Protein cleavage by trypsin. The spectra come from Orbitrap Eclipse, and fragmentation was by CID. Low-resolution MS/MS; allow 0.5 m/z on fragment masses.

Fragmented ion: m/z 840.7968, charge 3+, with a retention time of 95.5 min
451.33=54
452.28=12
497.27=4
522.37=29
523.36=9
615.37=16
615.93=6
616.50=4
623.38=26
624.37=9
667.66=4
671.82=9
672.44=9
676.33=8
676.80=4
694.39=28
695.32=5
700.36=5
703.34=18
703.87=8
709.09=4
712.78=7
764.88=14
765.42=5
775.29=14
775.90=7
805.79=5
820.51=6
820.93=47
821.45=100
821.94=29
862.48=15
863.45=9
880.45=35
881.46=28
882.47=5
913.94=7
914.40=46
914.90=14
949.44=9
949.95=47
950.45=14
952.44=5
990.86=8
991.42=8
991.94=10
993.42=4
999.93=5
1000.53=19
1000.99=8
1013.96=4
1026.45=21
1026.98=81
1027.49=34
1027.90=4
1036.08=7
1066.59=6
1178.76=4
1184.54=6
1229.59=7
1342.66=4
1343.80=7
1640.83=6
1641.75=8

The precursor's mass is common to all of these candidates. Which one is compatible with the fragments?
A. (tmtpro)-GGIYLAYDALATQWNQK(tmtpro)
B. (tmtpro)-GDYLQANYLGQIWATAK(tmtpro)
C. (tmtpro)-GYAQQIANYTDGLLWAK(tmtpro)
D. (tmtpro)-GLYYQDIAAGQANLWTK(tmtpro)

Which one? B, (tmtpro)-GDYLQANYLGQIWATAK(tmtpro).

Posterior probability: 99%
Peak labels:
451.33,y1
452.28,y1 isotope
497.27,y6(2+)
522.37,y2
523.36,y2 isotope
615.37,b8(2+)
623.38,y3
624.37,y3 isotope
671.82,b9(2+)
676.33,y4-H2O
694.39,y4
695.32,y4 isotope
700.36,b10(2+)
764.88,b11(2+)
775.90,y11-H2O(2+)
820.51,y12(2+)
862.48,y5-H2O
880.45,y5
914.40,b13(2+)
949.95,b14(2+)
952.44,b6
999.93,b15(2+)
1026.98,b16-H2O(2+)
1066.59,b7
1178.76,y8
1229.59,b8
1342.66,b9
1640.83,b12